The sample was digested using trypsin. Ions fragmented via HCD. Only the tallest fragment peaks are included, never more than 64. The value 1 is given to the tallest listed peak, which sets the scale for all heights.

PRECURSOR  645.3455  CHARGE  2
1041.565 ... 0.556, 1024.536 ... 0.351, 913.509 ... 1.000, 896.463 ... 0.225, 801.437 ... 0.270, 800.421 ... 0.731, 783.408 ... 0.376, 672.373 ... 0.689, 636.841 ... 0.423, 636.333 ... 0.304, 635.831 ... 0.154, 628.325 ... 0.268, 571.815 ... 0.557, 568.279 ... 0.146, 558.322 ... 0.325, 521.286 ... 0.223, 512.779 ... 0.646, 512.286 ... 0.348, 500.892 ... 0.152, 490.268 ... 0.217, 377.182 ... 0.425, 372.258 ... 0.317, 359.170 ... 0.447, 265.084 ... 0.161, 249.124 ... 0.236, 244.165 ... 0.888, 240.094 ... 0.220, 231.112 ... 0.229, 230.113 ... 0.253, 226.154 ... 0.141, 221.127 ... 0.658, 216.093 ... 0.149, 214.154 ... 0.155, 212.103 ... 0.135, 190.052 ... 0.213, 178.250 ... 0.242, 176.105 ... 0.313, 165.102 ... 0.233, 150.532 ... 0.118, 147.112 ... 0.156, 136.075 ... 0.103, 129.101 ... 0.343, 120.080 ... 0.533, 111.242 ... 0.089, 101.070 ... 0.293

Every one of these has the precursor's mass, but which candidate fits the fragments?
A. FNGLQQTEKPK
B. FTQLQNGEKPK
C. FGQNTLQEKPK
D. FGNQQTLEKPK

B fits best.

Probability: 0.99
Ion assignments:
  913.509 y8
  244.165 y2
  800.421 y7
  672.373 y6
  221.127 a2
  512.779 y9-NH3^2
  571.815 y10^2
  1041.565 y9
  120.080 immonium F
  359.170 b3-H2O
  377.182 b3
  636.841 precursor-NH3^2
  783.408 y7-NH3
  1024.536 y9-NH3
  512.286 y9-H2O^2
  129.101 y1-H2O
  558.322 y5
  372.258 y3
  636.333 precursor-H2O^2
  101.070 immonium Q
  230.113 int(TQ)
  249.124 b2
  231.112 b2-H2O
  521.286 y9^2
  490.268 b4
  147.112 y1
  226.154 y2-H2O
  212.103 int(TQ-H2O)